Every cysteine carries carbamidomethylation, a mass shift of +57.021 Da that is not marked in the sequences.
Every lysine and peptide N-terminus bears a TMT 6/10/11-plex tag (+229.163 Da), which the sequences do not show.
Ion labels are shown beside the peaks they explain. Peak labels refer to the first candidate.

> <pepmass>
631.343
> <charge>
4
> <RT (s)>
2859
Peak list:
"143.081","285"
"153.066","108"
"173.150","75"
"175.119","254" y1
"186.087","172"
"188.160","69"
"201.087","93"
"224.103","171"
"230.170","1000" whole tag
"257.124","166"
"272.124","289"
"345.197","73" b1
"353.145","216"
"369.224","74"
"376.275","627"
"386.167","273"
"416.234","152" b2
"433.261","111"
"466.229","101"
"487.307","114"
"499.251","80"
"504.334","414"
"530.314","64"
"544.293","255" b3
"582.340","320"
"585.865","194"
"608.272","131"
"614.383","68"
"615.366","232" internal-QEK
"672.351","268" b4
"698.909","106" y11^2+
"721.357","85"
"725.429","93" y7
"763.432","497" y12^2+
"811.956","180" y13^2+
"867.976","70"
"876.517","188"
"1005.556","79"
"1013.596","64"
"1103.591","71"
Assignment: DAQQVEPEGQEKPSPAVVR
Match confidence: 0.99
Mods: only the fixed ones; Calculated mass: 2521.3542 Da; Intensity explained: 39%; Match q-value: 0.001; Taxon: Mus musculus; Precursor neutral mass: 2521.343 Da

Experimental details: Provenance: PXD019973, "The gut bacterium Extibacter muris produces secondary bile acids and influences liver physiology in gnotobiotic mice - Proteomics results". Source species: Mus musculus. Sample conditions: material: liver. Digest: trypsin. Acquired on Q Exactive HF.